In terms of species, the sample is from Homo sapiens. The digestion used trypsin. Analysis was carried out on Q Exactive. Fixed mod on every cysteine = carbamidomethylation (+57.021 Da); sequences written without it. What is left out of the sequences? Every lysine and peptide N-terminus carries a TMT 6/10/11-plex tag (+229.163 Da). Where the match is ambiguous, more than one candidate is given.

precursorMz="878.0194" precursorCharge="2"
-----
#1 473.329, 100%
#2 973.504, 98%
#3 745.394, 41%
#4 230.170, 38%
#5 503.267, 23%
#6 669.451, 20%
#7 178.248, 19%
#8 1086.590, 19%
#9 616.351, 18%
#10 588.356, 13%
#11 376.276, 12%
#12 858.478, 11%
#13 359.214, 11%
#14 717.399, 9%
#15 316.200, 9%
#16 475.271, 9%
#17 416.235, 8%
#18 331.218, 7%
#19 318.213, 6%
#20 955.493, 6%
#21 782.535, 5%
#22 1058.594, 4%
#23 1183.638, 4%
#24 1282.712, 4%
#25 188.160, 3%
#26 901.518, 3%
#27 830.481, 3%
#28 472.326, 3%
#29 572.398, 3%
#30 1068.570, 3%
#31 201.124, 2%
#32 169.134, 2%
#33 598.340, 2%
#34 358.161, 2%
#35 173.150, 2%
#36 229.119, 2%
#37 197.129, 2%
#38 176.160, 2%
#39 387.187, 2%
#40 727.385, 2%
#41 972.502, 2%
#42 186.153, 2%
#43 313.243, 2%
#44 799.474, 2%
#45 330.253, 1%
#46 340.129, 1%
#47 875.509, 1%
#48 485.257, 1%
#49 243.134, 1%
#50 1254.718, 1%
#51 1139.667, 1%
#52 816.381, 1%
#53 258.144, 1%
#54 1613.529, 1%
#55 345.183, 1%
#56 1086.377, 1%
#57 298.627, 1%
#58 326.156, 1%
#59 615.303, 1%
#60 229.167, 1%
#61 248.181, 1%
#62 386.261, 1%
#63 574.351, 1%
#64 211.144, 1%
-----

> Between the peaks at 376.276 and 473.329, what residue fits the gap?
Subtraction gives 97.053, which matches the residue mass of proline (P) (97.053).

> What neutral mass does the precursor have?
1754.024 Da, i.e. (m/z − 1.00728) × 2.

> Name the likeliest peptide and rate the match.
EGSIEIDIPVPK (0.99)

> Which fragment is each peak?
169.134 = int. PV-28 | 197.129 = int. PV | 201.124 = int. SI | 211.144 = int. IP | 229.119 = int. ID | 230.170 = intact tag | 243.134 = int. IE | 258.144 = int. GSI | 331.218 = a1 | 358.161 = int. EID | 359.214 = b1 | 376.276 = y1 | 387.187 = int. GSIE | 416.235 = b2 | 473.329 = y2 | 475.271 = a3 | 485.257 = b3-18 | 503.267 = b3 | 572.398 = y3 | 588.356 = a4 | 598.340 = b4-18 | 616.351 = b4 | 669.451 = y4 | 717.399 = a5 | 727.385 = b5-18 | 745.394 = b5 | 782.535 = y5 | 830.481 = a6 | 858.478 = b6 | 955.493 = b7-18 | 973.504 = b7 | 1058.594 = a8 | 1068.570 = b8-18 | 1086.590 = b8 | 1183.638 = b9 | 1254.718 = a10 | 1282.712 = b10